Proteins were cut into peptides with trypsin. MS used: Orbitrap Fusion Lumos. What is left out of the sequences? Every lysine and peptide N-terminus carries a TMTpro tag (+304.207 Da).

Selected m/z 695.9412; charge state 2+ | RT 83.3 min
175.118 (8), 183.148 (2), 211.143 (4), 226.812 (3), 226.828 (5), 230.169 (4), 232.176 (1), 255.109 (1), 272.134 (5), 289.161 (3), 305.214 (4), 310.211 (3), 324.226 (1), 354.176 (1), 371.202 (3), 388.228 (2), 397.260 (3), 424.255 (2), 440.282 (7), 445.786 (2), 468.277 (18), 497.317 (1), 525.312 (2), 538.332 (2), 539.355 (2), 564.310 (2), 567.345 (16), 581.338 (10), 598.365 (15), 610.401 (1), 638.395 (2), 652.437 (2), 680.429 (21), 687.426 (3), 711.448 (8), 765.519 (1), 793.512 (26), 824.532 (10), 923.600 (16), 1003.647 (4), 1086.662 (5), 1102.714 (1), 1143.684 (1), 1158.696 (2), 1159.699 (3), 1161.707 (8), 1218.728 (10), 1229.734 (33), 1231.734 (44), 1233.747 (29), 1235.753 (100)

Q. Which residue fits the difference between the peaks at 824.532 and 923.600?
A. Delta = 99.068; match: valine (V) (residue mass 99.068).

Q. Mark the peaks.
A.
y1 +R: 175.118
y2 +N: 289.161
y3 +V: 388.228
y5 +PL: 598.365
y6 +L: 711.448
y7 +I: 824.532
y8 +V: 923.600
b1 +Y: 468.277
b2 +V: 567.345
b3 +I: 680.429
b4 +L: 793.512
b6 +PL: 1003.647
b7 +V: 1102.714
y2-NH3: 272.134
y3-NH3: 371.202
y5-NH3: 581.338
a1: 440.282
a2: 539.355
a3: 652.437
a4: 765.519
prec-NH3^2: 687.426
int PLV: 310.211
int ILP: 324.226
int PLVN: 424.255
intact tag: 305.214

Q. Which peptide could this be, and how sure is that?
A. YVILPLVNR (99%)

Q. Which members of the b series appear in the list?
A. b1, b2, b3, b4, b6 and b7.